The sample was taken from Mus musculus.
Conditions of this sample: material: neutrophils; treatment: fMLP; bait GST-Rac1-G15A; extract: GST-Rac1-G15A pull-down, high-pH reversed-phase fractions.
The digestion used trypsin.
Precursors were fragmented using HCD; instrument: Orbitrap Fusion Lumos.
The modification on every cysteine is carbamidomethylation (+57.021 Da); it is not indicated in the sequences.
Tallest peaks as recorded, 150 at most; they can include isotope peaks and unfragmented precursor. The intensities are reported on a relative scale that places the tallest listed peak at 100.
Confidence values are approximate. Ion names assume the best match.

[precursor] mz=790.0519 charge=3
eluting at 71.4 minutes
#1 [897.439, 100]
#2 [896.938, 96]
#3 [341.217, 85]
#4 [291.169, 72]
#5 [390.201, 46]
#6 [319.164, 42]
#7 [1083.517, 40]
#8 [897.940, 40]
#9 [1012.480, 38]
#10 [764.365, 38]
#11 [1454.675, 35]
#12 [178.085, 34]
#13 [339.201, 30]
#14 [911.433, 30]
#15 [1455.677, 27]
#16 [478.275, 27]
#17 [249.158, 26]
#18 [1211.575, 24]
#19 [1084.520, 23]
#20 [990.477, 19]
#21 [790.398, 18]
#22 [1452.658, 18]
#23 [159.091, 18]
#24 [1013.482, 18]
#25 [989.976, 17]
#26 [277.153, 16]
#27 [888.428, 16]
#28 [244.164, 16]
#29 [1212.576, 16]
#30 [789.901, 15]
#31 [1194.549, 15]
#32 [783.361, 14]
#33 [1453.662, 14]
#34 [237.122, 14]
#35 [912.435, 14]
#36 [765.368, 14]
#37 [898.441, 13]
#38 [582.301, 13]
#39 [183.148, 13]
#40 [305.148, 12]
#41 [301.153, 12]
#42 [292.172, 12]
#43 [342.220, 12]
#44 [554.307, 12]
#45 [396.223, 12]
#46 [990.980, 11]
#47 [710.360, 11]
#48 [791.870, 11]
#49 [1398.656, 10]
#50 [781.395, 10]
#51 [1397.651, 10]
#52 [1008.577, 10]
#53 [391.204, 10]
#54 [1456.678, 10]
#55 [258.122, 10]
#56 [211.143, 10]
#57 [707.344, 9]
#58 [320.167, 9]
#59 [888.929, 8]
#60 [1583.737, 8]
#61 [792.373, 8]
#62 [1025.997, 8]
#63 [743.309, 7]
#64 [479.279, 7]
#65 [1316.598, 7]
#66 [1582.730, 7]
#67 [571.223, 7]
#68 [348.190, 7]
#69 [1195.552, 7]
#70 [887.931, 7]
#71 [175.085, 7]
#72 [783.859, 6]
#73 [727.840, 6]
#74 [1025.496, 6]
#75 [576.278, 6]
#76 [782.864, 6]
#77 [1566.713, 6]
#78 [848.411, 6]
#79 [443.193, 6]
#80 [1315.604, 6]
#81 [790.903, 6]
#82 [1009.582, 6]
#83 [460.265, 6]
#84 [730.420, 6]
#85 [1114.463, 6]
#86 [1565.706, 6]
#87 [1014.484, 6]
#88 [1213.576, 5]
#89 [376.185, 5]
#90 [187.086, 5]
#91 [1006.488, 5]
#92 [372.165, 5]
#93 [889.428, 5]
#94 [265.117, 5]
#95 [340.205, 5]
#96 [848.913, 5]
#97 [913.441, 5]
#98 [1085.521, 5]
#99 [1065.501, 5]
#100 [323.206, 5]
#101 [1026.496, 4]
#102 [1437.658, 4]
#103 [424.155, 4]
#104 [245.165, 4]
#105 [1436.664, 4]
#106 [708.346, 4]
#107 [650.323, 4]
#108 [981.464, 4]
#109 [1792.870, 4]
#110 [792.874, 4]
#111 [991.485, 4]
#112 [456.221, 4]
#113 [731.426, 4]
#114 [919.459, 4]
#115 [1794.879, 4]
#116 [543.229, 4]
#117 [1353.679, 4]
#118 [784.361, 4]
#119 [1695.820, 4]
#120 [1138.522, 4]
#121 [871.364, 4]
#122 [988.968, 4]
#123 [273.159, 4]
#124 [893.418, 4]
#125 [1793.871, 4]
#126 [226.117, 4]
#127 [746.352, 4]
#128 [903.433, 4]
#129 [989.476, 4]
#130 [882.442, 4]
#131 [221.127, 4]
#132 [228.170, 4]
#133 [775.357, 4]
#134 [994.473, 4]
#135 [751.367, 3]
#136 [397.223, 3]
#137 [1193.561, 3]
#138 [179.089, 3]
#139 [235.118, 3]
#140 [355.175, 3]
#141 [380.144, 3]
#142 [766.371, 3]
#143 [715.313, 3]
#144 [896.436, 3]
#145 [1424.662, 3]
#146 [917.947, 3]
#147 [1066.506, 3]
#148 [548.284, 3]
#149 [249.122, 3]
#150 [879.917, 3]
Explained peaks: y2 244.164, y3 341.217, y4 478.275, y6 650.323, y7 707.344, y8 764.365, y9 911.433, y9++ 456.221, y10 1012.480, y11 1083.517, y12 1211.575, y13 1397.651, y14 1454.675, y14++ 727.840, y15 1582.730, y15++ 791.870, y16 1695.820, y16++ 848.411, y17 1792.870, y17++ 896.938, y18++ 989.976, y19++ 1025.496, b2 319.164, b3 390.201, b4 576.278, y3-H2O 323.206, y4-H2O 460.265, y8-H2O 746.352, y9-H2O 893.418, y10-H2O 994.473, y11-H2O 1065.501, y12-H2O 1193.561, y12-NH3 1194.549, y14-H2O 1436.664, y14-NH3 1437.658, y15-NH3 1565.706, y15-H2O++ 782.864, y15-NH3++ 783.361, y17-H2O++ 887.931, y17-NH3++ 888.428, y18-NH3++ 981.464, b2-H2O 301.153, a1 178.085, a2 291.169, a4 548.284, internal PL-CO 183.148, internal PL 211.143, internal TF-CO 221.127, internal HP 235.118, internal TF 249.122, internal AW 258.122, internal PLQ 339.201, internal AWP 355.175, internal QGW 372.165, internal PLQG 396.223, internal WPL 397.223, internal PLQGW 582.301, internal PLQGWQ 710.360, immonium W 159.091, a1 iso1 179.089, y2 iso1 245.165, a2 iso1 292.172, b2 iso1 320.167, internal PLQ iso1 340.205, y3 iso1 342.220, b3 iso1 391.204, y4 iso1 479.279, y7 iso1 708.346, y8 iso1 765.368, y8 iso2 766.371, y15-NH3++ iso1 783.859, y15-NH3++ iso2 784.361, y15++ iso1 792.373, y15++ iso2 792.874, y16++ iso1 848.913, y17-NH3++ iso1 888.929, y17-NH3++ iso2 889.428, y17++ iso1 897.439, y17++ iso2 897.940, y17++ iso3 898.441, y9 iso1 912.435, y9 iso2 913.441, y18++ iso1 990.477, y18++ iso2 990.980, y18++ iso3 991.485, y10 iso1 1013.482, y10 iso2 1014.484, y19++ iso1 1025.997, y19++ iso2 1026.496, y11-H2O iso1 1066.506, y11 iso1 1084.520, y11 iso2 1085.521, y12-NH3 iso1 1195.552, y12 iso1 1212.576, y12 iso2 1213.576, y13 iso1 1398.656, y14 iso1 1455.677, y14 iso2 1456.678, y15-NH3 iso1 1566.713, y15 iso1 1583.737, y17 iso1 1793.871, y17 iso2 1794.879
Plausible peptides: {"[+42.0106]-YIAWPLQGWQATFGGGDHPPK": "80%"}